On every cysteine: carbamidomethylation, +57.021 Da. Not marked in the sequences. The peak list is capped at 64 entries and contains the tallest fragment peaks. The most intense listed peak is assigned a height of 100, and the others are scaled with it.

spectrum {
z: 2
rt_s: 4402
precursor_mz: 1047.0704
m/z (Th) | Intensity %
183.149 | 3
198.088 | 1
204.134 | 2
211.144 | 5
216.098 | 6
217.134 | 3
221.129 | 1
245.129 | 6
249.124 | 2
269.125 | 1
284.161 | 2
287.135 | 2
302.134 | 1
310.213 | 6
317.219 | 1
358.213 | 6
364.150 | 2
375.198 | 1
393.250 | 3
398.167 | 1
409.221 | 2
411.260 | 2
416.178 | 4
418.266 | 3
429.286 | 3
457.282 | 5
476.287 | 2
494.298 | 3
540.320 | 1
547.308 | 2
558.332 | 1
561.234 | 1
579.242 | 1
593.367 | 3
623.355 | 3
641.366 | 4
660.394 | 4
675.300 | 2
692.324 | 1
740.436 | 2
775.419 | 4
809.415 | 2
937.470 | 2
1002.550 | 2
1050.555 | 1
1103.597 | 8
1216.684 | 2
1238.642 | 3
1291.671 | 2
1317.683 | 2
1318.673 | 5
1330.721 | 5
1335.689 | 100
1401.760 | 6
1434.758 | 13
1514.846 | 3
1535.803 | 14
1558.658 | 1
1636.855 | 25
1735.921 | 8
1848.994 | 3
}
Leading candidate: FPIVTTVPSTIQAVTEAYR [very strong]
Explained intensity: 73%; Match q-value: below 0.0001; Protein: Cyclic nucleotide-binding domain protein (FUT82_04460, A0A0B7GSZ0); Observed mass: 2092.126 Da; Order not shown by the fragments: F1-P2, S9-T10, A13-E16, A17-R19
Annotation:
  183.149 internal PI-CO
  211.144 internal PI
  217.134 a2+
  245.129 b2+
  284.161 internal VPS
  302.134 internal TEA
  310.213 internal PIV
  358.213 b3+
  364.150 internal EAY
  409.221 y3+
  411.260 internal PIVT
  429.286 a4+
  457.282 b4+
  540.320 b5-H2O+
  558.332 b5+
  641.366 b6-H2O+
  740.436 b7-H2O+
  809.415 y7+
  937.470 y8+
  1050.555 y9+
  1238.642 y11+
  1317.683 y12-H2O+
  1318.673 y12-NH3+
  1335.689 y12+
  1434.758 y13+
  1535.803 y14+
  1636.855 y15+
  1735.921 y16+
  1848.994 y17+
Likely interfering peptide: NTAEYLANITNIDLETLGK (2+), giving y2+ 204.134, b2+ 216.098, b3+ 287.135, y3+ 317.219, b4+ 416.178, y4+ 418.266, y5+ 547.308, b5+ 579.242, y6+ 660.394, b6+ 692.324, y7+ 775.419, y9+ 1002.550, y10+ 1103.597, y11+ 1216.684, y12+ 1330.721, y13+ 1401.760, y14+ 1514.846

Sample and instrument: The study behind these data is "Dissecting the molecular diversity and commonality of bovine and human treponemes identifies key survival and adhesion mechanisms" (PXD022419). Sample conditions: organism: Treponema phagedenis; material: cell pellet. Proteolytic enzyme: trypsin. Measured on Q Exactive.